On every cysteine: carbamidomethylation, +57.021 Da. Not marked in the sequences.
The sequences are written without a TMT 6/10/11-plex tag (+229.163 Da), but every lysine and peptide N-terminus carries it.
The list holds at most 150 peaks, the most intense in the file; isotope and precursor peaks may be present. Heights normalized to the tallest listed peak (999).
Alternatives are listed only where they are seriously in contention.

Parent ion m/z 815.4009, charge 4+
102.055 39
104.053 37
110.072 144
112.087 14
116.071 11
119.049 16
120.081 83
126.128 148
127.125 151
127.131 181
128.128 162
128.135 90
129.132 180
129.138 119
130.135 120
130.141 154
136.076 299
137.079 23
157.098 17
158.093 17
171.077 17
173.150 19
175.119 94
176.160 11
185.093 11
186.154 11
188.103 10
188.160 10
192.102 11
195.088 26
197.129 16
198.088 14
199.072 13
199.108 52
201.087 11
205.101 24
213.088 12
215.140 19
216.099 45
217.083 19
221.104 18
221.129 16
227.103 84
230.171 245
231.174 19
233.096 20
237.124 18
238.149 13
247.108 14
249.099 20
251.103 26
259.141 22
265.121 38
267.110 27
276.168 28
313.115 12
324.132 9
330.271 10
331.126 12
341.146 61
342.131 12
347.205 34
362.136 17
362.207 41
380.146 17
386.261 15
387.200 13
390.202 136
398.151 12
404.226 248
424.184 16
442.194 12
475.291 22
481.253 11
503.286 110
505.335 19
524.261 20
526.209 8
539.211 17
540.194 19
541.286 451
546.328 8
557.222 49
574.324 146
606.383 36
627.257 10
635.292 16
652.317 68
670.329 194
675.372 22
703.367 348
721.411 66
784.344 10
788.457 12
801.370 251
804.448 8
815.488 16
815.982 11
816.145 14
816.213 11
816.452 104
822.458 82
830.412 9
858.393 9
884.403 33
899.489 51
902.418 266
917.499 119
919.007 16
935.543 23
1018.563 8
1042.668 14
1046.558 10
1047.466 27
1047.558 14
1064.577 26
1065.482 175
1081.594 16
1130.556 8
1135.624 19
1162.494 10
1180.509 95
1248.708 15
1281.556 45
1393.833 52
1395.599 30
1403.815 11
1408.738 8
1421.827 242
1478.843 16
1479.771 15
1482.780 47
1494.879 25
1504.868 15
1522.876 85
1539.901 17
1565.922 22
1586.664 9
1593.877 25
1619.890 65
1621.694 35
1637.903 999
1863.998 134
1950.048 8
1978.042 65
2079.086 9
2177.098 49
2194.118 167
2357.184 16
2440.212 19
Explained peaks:
- 175.119: y1 +R
- 276.168: y2 +T
- 347.205: y3 +A
- 404.226: y4 +G
- 541.286: y5 +H
- 670.329: y6 +E
- 801.370: y7 +M
- 902.418: y8 +T
- 1065.482: y9 +Y
- 1180.509: y10 +D
- 1281.556: y11 +T
- 1395.599: y12 +N
- 1621.694: y14 +PE
- 390.202: b1 +C
- 503.286: b2 +L
- 574.324: b3 +A
- 703.367: b4 +E
- 917.499: b6 +IT
- 1064.577: b7 +F
- 1421.827: b8 +K
- 1522.876: b9 +T
- 1637.903: b10 +D
- 1863.998: b12 +PE
- 1978.042: b13 +N
- 2079.086: b14 +T
- 2194.118: b15 +D
- 2357.184: b16 +Y
- 158.093: y1-17
- 259.141: y2-17
- 387.200: y4-17
- 524.261: y5-17
- 652.317: y6-18
- 784.344: y7-17
- 884.403: y8-18
- 1047.466: y9-18
- 1162.494: y10-18
- 899.489: b6-18
- 1046.558: b7-18
- 1403.815: b8-18
- 1504.868: b9-18
- 1619.890: b10-18
- 2177.098: b15-17
- 2440.212: b17-18
- 362.207: a1
- 475.291: a2
- 546.328: a3
- 675.372: a4
- 1393.833: a8
- 1494.879: a9
- 1950.048: a13
- 185.093: int. DP-28
- 188.103: int. NT-28
- 195.088: int. HG
- 197.129: int. IT-18
- 198.088: int. NT-18
- 199.072: int. TD-18
- 199.108: int. PE-28
- 201.087: int. AE
- 205.101: int. TM-28
- 213.088: int. DP
- 215.140: int. IT
- 216.099: int. NT
- 217.083: int. TD
- 227.103: int. PE
- 233.096: int. TM
- 237.124: int. YT-28
- 247.108: int. YT-18
- 249.099: int. EH-18
- 265.121: int. YT
- 267.110: int. EH
- 313.115: int. NTD-18
- 324.132: int. EHG
- 331.126: int. NTD
- 341.146: int. PEN
- 342.131: int. DPE
- 362.136: int. TME
- 380.146: int. TDY
- 398.151: int. MEH
- 442.194: int. PENT
- 505.335: int. FK
- 557.222: int. PENTD
- 606.383: int. TFK
- 721.411: int. FKTD
- 102.055: immonium E
- 104.053: immonium M
- 110.072: immonium H
- 112.087: immonium R-17
- 120.081: immonium F
- 136.076: immonium Y
- 230.171: tag ion
- 126.128: reporter ion
- 127.125: reporter ion
- 127.131: reporter ion
- 128.128: reporter ion
- 128.135: reporter ion
- 129.132: reporter ion
- 129.138: reporter ion
- 130.135: reporter ion
- 130.141: reporter ion
- 137.079: immonium Y M+1
- 231.174: tag ion M+1
Interpretation: CLAEITFKTDPENTDYTMEHGATR
Chance of being right: 0.99
Next best: none
PTMs: only the fixed ones; Molecular formula: C134[13C]8H222N34[15N]2O47S2; Precursor mass error: +0.2 ppm; Explained intensity: 90%; Bonds covered: 21 of 23; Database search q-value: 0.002; From protein: Splicing factor YJU2 (YJU2, Q9BW85); Position in protein: 83-106; Stretches of unproven order: I5-T6, P11-E12

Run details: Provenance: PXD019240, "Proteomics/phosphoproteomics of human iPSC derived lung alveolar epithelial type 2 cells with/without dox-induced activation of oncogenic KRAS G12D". Taxon: Homo sapiens. Enzyme: trypsin. Acquisition was done on Q Exactive HF-X. Charge deconvolution was applied to those fragments whose charge was readable.